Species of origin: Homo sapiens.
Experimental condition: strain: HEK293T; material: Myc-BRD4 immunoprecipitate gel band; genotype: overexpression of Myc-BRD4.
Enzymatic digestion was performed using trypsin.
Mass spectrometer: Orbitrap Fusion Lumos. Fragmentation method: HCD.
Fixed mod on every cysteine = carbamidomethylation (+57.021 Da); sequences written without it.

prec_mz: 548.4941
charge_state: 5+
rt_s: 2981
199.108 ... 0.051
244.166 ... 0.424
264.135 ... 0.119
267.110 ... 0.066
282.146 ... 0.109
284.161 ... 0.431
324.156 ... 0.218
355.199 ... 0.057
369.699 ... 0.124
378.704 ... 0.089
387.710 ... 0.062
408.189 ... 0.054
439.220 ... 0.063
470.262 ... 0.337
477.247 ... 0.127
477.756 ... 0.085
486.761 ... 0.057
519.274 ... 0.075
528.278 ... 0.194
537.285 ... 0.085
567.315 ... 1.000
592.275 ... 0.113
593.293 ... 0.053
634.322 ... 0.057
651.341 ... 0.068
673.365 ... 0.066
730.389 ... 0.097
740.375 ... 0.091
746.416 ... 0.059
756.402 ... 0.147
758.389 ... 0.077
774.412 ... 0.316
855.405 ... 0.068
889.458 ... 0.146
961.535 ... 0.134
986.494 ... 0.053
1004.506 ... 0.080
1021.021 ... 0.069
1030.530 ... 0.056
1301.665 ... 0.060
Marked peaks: 244.166 (y2 +PK), 470.262 (y4 +PE), 567.315 (y5 +P), 284.161 (y5++), 961.535 (y9), 673.365 (b6), 774.412 (b7 +T), 387.710 (b7++), 486.761 (b9++ +PT), 537.285 (b10++ +T), 1301.665 (b12 +ID), 651.341 (b12++), 756.402 (b14++ +PI), 889.458 (b16++ +HE), 355.199 (y3-H2O), 378.704 (b7-H2O++), 477.756 (b9-H2O++), 528.278 (b10-H2O++), 1021.021 (b19-H2O++), 746.416 (a7), 199.108 (internal TP), 264.135 (internal PPS-H2O), 267.110 (internal HE), 282.146 (internal PPS), 324.156 (internal EPP), 477.247 (internal PIHE)
Putative peptide: RKADTTTPTTIDPIHEPPSLPPEPK [0.90]
Mods: none; Chemical formula: C121H196N32O40; Share of listed intensity explained: 81%; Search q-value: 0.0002; From protein: Bromodomain-containing protein 4 (BRD4, O60885); Protein positions: 290-314; Residues whose order the peaks leave open: R1-T6, P8-T9, I11-D12, P13-I14, H15-E16, P17-L20, P22-E23, P24-K25